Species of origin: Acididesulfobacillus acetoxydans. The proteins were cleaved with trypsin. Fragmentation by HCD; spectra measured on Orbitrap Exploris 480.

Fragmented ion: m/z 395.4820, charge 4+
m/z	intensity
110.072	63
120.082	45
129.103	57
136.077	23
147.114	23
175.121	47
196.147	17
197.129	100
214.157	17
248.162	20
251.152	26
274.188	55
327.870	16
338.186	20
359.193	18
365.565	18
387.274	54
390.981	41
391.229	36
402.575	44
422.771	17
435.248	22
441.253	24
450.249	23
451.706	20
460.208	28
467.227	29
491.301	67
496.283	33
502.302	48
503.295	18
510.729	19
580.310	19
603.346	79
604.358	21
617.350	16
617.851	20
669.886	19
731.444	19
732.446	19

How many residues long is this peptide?
13 amino acid residues.

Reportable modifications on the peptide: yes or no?
Nope.

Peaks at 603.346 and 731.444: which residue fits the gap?
Gap 128.098: lysine (K), residue mass 128.095.

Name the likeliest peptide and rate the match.
QLNELHLKTDIVR
Conf.: 99%

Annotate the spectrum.
175.121 is y1, 274.188 is y2, 387.274 is y3, 502.302 is y4, 603.346 is y5, 731.444 is y6, 422.771 is y7++, 491.301 is y8++, 327.870 is y8+++, 365.565 is y9+++, 338.186 is b3-H2O, 467.227 is b4-H2O, 580.310 is b5-H2O, 359.193 is b6-H2O++, 214.157 is a2, 390.981 is precursor-H2O++++, 391.229 is precursor-NH3++++, 251.152 is LH internal, 110.072 is imm(H)

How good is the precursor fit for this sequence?
The m/z should be 395.4795 in theory, so the error is +6.3 ppm.